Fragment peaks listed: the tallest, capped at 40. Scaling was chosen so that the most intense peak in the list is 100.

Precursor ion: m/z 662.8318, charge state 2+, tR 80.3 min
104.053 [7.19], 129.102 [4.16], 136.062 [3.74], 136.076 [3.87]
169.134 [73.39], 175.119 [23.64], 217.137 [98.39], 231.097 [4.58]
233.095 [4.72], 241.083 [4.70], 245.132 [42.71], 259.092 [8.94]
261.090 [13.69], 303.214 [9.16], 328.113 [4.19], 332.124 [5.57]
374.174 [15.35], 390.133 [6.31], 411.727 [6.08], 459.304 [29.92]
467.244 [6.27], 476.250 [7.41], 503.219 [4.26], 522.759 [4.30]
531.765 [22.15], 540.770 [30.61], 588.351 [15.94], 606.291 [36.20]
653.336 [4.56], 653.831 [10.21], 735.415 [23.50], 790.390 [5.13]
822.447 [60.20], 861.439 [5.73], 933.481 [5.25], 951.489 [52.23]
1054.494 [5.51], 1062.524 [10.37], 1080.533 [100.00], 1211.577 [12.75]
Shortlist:
#1 LMEESFEGVKR, firm
Modifications: none; Calculated monoisotopic mass: 1323.6493 Da; Share of listed intensity explained: 85%; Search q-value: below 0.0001; Measured neutral mass: 1323.649 Da
Fragment assignments: 175.12: y1 +R; 303.21: y2 +K; 459.30: y4 +GV; 588.35: y5 +E; 735.42: y6 +F; 822.45: y7 +S; 411.73: y7^2; 951.49: y8 +E; 476.25: y8^2; 1080.53: y9 +E; 540.77: y9^2; 1211.58: y10 +M; 606.29: y10^2; 245.13: b2 +LM; 374.17: b3 +E; 503.22: b4 +E; 933.48: y8-18; 467.24: y8-18^2; 1062.52: y9-18; 531.77: y9-18^2; 217.14: a2; 653.83: prec-18^2; 231.10: int(EE-28); 233.10: int(ME-28); 241.08: int(EE-18); 259.09: int(EE); 261.09: int(ME); 390.13: int(MEE); 104.05: immonium M

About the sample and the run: The biological source of the sample is Staphylococcus aureus. Cytoplasmic protein extracts from cells grown 6 h, trypsin digestion, label-free spectral count nanoLC-MS/MS (TripleTOF 5600 or Q Exactive), in triplicate. The digest was prepared with trypsin.